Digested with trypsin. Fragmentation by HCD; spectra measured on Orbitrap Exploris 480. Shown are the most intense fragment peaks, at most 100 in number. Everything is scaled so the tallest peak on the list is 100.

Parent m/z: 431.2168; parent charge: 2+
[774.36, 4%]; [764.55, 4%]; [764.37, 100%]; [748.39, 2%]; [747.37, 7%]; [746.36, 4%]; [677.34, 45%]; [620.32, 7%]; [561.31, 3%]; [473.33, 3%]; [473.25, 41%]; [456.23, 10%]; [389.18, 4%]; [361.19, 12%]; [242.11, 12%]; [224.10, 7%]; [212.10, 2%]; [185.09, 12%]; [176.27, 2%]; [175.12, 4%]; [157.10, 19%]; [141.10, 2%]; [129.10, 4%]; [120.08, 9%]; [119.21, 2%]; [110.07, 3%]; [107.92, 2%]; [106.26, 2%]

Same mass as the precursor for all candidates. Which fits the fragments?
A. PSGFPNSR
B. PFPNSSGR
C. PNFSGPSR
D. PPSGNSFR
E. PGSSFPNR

The answer is A.

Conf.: secure
Peaks accounted for: imm. F = 120.08, a2 = 157.10, y1 = 175.12, b2 = 185.09, PN internal = 212.10, b3-18 = 224.10, b3 = 242.11, a4 = 361.19, b4 = 389.18, y4-17 = 456.23, y4 = 473.25, y5 = 620.32, y6 = 677.34, y7-18 = 746.36, y7 = 764.37